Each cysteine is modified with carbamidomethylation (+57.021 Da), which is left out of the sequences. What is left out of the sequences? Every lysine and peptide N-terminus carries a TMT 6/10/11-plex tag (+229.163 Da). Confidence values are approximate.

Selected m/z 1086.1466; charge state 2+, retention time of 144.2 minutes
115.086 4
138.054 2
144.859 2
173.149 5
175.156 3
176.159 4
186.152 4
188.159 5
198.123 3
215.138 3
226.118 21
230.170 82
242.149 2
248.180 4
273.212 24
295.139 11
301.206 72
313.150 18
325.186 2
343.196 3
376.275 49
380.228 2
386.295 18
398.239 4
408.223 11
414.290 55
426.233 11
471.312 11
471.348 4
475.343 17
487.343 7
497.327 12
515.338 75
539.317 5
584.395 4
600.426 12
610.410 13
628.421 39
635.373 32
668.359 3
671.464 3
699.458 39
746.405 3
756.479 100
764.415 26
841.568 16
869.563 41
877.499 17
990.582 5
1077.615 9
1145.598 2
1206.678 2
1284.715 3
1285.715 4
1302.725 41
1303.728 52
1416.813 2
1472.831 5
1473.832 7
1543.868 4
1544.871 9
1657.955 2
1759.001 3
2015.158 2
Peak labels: y1 +K at 376.28, y2 +V at 475.34, y3 +C at 635.37, y4 +E at 764.42, y5 +I at 877.50, y6 +I at 990.58, y7 +S at 1077.62, y9 +PQ at 1302.73, y11 +GI at 1472.83, y12 +A at 1543.87, b1 +A at 301.21, b2 +I at 414.29, b3 +T at 515.34, b4 +I at 628.42, b5 +A at 699.46, b6 +G at 756.48, b7 +I at 869.56, y4-H2O at 746.41, y9-H2O at 1284.72, b3-H2O at 497.33, b4-H2O at 610.41, a1 at 273.21, a2 at 386.30, a3 at 487.34, a4 at 600.43, a5 at 671.46, a7 at 841.57, int(PQ-CO) at 198.12, int(IT) at 215.14, int(PQ) at 226.12, int(IAG) at 242.15, int(PQS-H2O) at 295.14, int(PQS) at 313.15, int(TIAG) at 343.20, int(IPQS) at 426.23, int(PQSII) at 539.32, int(PQSIIE) at 668.36, tag ion at 230.17, y9-H2O iso1 at 1285.72, y9 iso1 at 1303.73, y11 iso1 at 1473.83
ID: AITIAGIPQSIIECVK (confident, 99%)
Modifications: only the fixed ones; Elemental formula: C92[13C]8H173N21[15N]2O27S; Matched intensity: 91%; Source protein: Poly(rC)-binding protein 2 (Pcbp2, Q61990); Protein positions: 145-160; Taxon: Mus musculus; Neutral mass: 2170.279 Da

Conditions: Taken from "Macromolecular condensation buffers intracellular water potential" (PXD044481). The sample was sourced from Mus musculus. Recorded for this sample: material: primary lung fibroblasts; tmt channels: control, hypoosmotic, hyperosmotic, low temperature, high temperature (duplicates) mixed in one run. Peptides were produced with trypsin as the protease. MS/MS on Q Exactive, fragmentation by HCD.